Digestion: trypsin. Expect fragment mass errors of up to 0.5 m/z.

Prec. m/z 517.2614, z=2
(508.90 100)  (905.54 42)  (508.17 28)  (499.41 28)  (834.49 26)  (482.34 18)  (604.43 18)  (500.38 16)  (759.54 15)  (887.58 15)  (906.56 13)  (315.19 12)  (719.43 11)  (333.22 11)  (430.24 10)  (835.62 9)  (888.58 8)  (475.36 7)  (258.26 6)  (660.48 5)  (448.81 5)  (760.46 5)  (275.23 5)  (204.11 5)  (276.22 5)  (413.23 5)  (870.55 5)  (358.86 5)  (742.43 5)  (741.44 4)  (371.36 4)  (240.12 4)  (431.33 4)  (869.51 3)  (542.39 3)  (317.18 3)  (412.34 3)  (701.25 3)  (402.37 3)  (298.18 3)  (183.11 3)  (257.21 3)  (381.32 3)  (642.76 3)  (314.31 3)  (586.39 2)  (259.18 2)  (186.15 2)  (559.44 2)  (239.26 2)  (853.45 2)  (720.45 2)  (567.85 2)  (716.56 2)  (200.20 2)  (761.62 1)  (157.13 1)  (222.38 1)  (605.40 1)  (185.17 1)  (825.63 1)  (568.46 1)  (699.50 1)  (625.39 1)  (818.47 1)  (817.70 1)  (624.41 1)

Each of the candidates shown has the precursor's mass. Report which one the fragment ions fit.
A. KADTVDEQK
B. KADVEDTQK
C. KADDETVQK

C, that is, KADDETVQK. Matched b and y ion counts: 9 for A, 8 for B and 13 for C.

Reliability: almost certain
What each peak is: 905.54: y8; 508.17: parent-H2O 2+; 834.49: y7; 604.43: y5; 759.54: b7; 887.58: b8; 906.56: y8 13C; 315.19: b3; 719.43: y6; 430.24: b4; 835.62: y7 13C; 888.58: b8 13C; 475.36: y4; 258.26: y2-NH3; 660.48: b6; 760.46: b7 13C; 275.23: y2; 413.23: b4-NH3; 870.55: b8-NH3; 742.43: b7-NH3; 741.44: b7-H2O; 431.33: b4 13C; 869.51: b8-H2O; 542.39: b5-NH3; 412.34: b4-H2O; 298.18: b3-NH3; 183.11: b2-NH3; 257.21: y2-H2O; 586.39: y5-H2O; 559.44: b5; 720.45: y6 13C; 605.40: y5 13C